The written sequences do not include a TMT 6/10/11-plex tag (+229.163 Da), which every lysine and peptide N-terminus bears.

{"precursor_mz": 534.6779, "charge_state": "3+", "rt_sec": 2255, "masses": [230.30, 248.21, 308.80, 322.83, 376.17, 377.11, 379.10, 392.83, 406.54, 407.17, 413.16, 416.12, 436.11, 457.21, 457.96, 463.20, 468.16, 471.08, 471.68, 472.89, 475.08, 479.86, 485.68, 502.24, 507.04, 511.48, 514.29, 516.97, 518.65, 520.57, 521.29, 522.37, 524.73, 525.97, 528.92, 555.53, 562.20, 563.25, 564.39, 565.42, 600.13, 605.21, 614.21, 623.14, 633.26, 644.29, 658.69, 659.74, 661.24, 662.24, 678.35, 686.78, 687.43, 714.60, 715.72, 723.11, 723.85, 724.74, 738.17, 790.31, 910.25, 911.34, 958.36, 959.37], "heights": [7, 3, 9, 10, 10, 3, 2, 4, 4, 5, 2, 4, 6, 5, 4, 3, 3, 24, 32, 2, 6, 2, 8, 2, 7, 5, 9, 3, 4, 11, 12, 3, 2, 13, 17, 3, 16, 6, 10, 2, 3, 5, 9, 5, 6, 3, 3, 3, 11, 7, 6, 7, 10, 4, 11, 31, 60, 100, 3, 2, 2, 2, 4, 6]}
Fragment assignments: 376.17 = y1 +K; 475.08 = y2 +V; 562.20 = y3 +S; 661.24 = y4 +V; 790.31 = y5 +E; 958.36 = y7 +PA; 479.86 = y7^2; 471.68 = b5^2; 521.29 = b6^2 +V; 564.39 = b7^2 +S; 614.21 = b8^2 +V; 457.21 = y2-H2O; 528.92 = prec-H2O^3; 377.11 = y1 isotope; 563.25 = y3 isotope
Plausible peptides:
* GKPAEVSVK	99%
Modified residues: only the fixed ones
Formula: C64[13C]12H131N14[15N]3O19
Calculated mass: 1601.0121 Da
Precursor error: -0.1 ppm
Matched intensity: 25%
Bonds covered: 6 of 8
Protein: Rap guanine nucleotide exchange factor 1 (RAPGEF1, Q13905)
Location: 34-42
Organism: Homo sapiens

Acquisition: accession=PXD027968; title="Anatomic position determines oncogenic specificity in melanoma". Source organism: Homo sapiens. The sample: strain: WM3918; material: melanoma cells; genotype: CRKL overexpression; extract: anti-V5 immunoprecipitation; multiplexed groups: V5-tagged CRKL bait (6 replicates) and untagged CRKL control (5 replicates). Enzymatic digestion was performed using trypsin. Fragment spectra were generated by CID and measured on Orbitrap Fusion Lumos. Fragment masses are of low resolution, good to about 0.5 m/z.